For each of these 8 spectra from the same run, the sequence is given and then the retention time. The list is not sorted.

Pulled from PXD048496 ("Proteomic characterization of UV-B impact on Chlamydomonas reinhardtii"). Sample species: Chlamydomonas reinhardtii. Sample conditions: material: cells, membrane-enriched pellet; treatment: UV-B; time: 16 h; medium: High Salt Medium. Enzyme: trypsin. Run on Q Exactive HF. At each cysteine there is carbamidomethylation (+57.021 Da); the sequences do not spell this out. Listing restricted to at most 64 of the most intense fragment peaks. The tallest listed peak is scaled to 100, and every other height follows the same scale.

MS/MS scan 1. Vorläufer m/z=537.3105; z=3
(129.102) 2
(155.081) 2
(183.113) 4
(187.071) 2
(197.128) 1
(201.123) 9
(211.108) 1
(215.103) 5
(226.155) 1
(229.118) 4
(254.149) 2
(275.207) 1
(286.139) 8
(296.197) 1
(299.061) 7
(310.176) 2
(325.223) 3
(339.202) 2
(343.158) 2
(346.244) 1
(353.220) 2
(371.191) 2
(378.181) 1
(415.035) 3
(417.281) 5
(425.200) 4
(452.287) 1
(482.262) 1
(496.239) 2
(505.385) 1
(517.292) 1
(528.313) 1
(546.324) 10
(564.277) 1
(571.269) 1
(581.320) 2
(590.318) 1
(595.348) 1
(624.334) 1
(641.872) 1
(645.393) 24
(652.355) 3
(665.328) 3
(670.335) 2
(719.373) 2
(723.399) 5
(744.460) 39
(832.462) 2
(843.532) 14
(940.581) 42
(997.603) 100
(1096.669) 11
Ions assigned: 275.207 y2+, 346.244 y3+, 417.281 y4+, 546.324 y5+, 645.393 y6+, 744.460 y7+, 843.532 y8+, 940.581 y9+, 997.603 y10+, 1096.669 y11+, 641.872 y13++, 229.118 b2+, 670.335 b7+, 129.102 y1-H2O+, 528.313 y5-H2O+, 211.108 b2-H2O+, 310.176 b3-H2O+, 425.200 b4-H2O+, 496.239 b5-H2O+, 723.399 b15-H2O++, 201.123 a2+, 155.081 int. GP, 187.071 int. DA, 197.128 int. PV, 215.103 int. VD, 254.149 int. VGP, 286.139 int. VDA, 296.197 int. PVV, 343.158 int. DAVG, 353.220 int. VGPV, 371.191 int. VEAA, 595.348 int. PVVVEA
Possible sequences:
- EVVDAVGPVVVEAAKK	99%
tR = 31.5 min

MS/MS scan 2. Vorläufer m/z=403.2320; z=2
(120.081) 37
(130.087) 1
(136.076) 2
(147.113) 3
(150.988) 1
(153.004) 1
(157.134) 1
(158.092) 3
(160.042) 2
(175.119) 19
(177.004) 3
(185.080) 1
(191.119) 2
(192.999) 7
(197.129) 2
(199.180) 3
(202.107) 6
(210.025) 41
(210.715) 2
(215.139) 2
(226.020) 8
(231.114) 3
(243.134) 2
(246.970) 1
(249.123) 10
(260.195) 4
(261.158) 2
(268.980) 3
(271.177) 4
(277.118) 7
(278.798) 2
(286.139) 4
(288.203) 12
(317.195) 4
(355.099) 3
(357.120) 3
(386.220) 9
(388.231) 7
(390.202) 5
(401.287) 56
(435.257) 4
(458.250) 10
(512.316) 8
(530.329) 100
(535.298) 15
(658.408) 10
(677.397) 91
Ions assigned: 175.119 y1+, 288.203 y2+, 401.287 y3+, 530.329 y4+, 677.397 y5+, 158.092 y1-NH3+, 271.177 y2-NH3+, 512.316 y4-H2O+, 215.139 int. EL-CO, 243.134 int. EL, 249.123 int. FE-CO, 277.118 int. FE, 390.202 int. FEL, 120.081 F immonium
Possible sequences:
- GAFELLR	99%
tR = 37.7 min

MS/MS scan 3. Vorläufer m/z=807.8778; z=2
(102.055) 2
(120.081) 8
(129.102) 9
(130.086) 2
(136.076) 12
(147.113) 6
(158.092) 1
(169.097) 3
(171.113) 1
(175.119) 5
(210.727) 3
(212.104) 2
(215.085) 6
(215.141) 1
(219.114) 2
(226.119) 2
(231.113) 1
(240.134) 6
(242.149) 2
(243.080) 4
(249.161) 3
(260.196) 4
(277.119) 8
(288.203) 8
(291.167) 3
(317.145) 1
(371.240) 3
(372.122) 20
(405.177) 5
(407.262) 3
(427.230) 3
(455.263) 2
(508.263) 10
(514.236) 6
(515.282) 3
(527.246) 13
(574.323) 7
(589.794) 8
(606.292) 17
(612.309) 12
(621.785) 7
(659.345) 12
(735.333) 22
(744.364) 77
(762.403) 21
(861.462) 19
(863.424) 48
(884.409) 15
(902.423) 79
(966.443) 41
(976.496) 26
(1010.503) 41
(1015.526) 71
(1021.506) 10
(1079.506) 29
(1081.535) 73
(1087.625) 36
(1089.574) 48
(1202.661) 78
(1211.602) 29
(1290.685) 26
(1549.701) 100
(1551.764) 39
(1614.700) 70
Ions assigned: 147.113 y1+, 260.196 y2+, 606.292 y5+, 735.333 y6+, 863.424 y7+, 1010.503 y8+, 1081.535 y9+, 405.177 b4+, 129.102 y1-H2O+, 130.086 y1-NH3+, 102.055 E immonium, 120.081 F immonium
Possible sequences:
- GAFEEAFKECGEIK	99%
tR = 31.4 min

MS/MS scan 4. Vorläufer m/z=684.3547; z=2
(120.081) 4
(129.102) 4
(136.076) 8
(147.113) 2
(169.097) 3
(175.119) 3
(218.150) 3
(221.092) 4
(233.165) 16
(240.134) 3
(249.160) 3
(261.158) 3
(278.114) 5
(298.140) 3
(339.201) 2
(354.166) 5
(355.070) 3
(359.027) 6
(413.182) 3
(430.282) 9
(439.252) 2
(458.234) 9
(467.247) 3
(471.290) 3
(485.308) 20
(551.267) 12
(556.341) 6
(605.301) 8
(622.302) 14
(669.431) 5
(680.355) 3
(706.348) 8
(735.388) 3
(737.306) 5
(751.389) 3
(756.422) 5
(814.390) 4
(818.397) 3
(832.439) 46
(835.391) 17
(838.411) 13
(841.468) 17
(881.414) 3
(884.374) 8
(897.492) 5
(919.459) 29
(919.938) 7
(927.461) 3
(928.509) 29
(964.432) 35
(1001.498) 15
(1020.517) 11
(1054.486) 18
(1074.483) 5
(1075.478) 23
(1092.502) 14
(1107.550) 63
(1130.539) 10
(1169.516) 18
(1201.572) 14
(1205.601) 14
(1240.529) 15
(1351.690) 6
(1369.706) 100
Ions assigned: 147.113 y1+, 551.267 y5+, 622.302 y6+, 735.388 y7+, 832.439 y8+, 1020.517 y10+, 1107.550 y11+, 261.158 b2+, 129.102 y1-H2O+, 233.165 a2+, 120.081 F immonium
Possible sequences:
- FISTSPLASTESK	99%
tR = 22.2 min

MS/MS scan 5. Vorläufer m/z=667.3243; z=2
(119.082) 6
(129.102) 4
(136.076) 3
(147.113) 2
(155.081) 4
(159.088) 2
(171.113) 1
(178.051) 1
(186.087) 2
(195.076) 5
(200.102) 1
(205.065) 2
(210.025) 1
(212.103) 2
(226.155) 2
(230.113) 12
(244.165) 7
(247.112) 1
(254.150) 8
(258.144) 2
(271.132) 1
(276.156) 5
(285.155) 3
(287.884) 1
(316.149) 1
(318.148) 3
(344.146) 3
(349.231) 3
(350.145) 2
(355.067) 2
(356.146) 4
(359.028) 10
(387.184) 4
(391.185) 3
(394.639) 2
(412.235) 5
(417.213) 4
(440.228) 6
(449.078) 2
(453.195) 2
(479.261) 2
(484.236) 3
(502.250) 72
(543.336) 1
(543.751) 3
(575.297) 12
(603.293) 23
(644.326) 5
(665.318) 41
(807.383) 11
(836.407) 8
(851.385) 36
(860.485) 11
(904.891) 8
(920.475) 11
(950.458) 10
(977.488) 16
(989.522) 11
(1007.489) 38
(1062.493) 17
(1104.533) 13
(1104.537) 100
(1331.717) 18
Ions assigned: 147.113 y1+, 276.156 y2+, 502.250 y4+, 665.318 y5+, 851.385 y6+, 950.458 y7+, 1007.489 y8+, 1104.537 y9+, 230.113 b2+, 129.102 y1-H2O+, 258.144 y2-H2O+, 387.184 y3-H2O+, 484.236 y4-H2O+, 212.103 b2-H2O+, 155.081 int. PG, 254.150 int. PGV, 356.146 int. PEE, 440.228 int. PGVW, 603.293 int. PGVWY, 136.076 Y immonium
Possible sequences:
- TQPGVWYPEEK	99%
tR = 25.5 min

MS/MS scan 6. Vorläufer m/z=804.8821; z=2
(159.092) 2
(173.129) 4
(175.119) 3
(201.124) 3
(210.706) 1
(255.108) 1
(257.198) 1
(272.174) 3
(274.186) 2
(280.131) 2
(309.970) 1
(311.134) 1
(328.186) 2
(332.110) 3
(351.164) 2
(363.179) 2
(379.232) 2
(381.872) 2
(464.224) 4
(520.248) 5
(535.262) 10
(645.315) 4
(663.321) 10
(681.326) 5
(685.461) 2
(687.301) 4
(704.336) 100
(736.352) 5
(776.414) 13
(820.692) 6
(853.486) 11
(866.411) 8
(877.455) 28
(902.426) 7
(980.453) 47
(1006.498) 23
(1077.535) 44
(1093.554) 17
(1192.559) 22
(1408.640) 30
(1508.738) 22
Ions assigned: 175.119 y1+, 464.224 y4+, 535.262 y5+, 663.321 y6+, 776.414 y7+, 877.455 y8+, 1006.498 y9+, 1077.535 y10+, 1192.559 y11+, 1408.640 y13+, 201.124 b2+, 645.315 y6-H2O+, 173.129 a2+, 332.110 int. TDD
Possible sequences:
- SLTDDAETLQASMAR	99%
tR = 43.4 min

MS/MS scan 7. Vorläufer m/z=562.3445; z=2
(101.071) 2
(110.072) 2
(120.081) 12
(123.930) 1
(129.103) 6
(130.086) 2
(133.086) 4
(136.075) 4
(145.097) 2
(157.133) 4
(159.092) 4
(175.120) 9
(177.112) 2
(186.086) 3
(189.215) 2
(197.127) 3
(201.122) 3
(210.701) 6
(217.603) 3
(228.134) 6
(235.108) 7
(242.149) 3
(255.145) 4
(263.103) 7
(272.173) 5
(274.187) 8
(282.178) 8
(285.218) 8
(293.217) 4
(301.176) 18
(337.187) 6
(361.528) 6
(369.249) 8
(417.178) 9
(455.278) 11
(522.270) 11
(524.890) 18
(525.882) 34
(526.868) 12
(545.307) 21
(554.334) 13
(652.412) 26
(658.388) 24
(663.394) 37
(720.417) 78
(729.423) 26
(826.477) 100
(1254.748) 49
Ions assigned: 175.120 y1+, 274.187 y2+, 545.307 y5+, 658.388 y6+, 729.423 y7+, 826.477 y8+, 157.133 a2+
Possible sequences:
- LALPALAAEVR	99%
tR = 58.3 min

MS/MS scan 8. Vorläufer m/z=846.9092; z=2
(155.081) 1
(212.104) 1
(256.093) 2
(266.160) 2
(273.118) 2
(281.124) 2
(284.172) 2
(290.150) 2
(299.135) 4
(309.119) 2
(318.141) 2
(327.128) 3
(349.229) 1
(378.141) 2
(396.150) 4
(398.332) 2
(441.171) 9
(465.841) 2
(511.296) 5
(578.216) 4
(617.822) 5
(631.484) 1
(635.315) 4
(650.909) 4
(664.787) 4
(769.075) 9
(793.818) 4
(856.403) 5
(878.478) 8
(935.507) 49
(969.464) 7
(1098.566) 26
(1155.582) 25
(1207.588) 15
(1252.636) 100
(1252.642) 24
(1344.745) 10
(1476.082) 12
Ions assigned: 284.172 y2+, 511.296 y4+, 878.478 y9+, 935.507 y10+, 1098.566 y11+, 1155.582 y12+, 1252.642 y13+, 256.093 b3+, 327.128 b4+, 441.171 b5+, 266.160 y2-H2O+, 309.119 b4-H2O+, 578.216 b7-NH3+, 299.135 a4+, 155.081 int. PG, 212.104 int. NP, 273.118 int. SAN, 318.141 int. PGY
Possible sequences:
- [Gln->pyro-Glu]-QGSANPGYGGGGPVNLHK	99%
tR = 16.4 min